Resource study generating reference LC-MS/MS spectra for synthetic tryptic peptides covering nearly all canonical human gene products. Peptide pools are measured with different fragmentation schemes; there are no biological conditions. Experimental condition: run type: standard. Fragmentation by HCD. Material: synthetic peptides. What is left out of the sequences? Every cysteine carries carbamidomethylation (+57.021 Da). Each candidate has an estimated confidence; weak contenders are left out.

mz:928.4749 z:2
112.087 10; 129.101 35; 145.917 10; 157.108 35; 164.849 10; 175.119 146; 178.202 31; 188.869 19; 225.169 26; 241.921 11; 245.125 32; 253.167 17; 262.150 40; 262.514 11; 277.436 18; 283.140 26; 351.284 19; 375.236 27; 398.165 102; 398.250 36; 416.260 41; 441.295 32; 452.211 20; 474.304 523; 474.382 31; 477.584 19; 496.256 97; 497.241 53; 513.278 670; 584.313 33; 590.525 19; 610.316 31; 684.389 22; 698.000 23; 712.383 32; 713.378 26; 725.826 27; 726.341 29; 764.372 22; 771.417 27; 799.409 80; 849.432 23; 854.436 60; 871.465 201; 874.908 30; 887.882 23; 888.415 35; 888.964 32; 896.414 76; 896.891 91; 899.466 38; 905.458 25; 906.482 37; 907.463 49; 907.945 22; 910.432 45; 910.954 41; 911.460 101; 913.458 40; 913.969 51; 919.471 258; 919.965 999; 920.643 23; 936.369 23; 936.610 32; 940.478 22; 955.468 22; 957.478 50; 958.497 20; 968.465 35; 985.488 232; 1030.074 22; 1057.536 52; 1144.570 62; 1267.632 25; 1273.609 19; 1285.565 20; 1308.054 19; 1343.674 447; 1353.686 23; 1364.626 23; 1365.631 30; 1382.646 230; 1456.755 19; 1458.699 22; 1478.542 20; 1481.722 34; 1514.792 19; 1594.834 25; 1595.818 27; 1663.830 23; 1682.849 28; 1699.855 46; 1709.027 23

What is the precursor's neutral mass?
1854.935 Da, where the mass equals 2 times (m/z − 1.00728).

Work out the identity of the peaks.
| m/z | ion |
|---|---|
| 175.119 | y1 +R |
| 262.150 | y2 +S |
| 375.236 | y3 +I |
| 474.304 | y4 +V |
| 871.465 | y8 |
| 1057.536 | y9 +W |
| 1144.570 | y10 +S |
| 1343.674 | y12 +AQ |
| 1458.699 | y13 +D |
| 1699.855 | y15 +LQ |
| 398.250 | b3 +RLQ |
| 513.278 | b4 +D |
| 584.313 | b5 +A |
| 712.383 | b6 +Q |
| 799.409 | b7 +S |
| 985.488 | b8 +W |
| 1267.632 | b11 +PGQ |
| 1382.646 | b12 +D |
| 1481.722 | b13 +V |
| 157.108 | y1-H2O |
| 245.125 | y2-NH3 |
| 854.436 | y8-NH3 |
| 253.167 | b2-NH3 |
| 496.256 | b4-NH3 |
| 968.465 | b8-NH3 |
| 1364.626 | b12-H2O |
| 1365.631 | b12-NH3 |
| 1663.830 | b15-H2O |
| 771.417 | a7 |
| 919.471 | precursor-H2O++ |
| 919.965 | precursor-NH3++ |
| 283.140 | PGQ internal |
| 398.165 | PGQD internal |
| 112.087 | imm R-NH3 |

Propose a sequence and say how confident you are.
RLQDAQSWPGQDVISR - 0.99

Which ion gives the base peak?
The signal at m/z 919.965 is annotated precursor-NH3++: the whole peptide after loss of ammonia.

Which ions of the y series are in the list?
y1, y2, y3, y4, y8, y9, y10, y12, y13 and y15.

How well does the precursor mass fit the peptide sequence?
The theoretical m/z is 928.4741, which gives an error of +0.9 ppm.

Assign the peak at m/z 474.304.
At m/z 474.304 the ion is y4, which denotes the last 4 residues (VISR), charge 1+.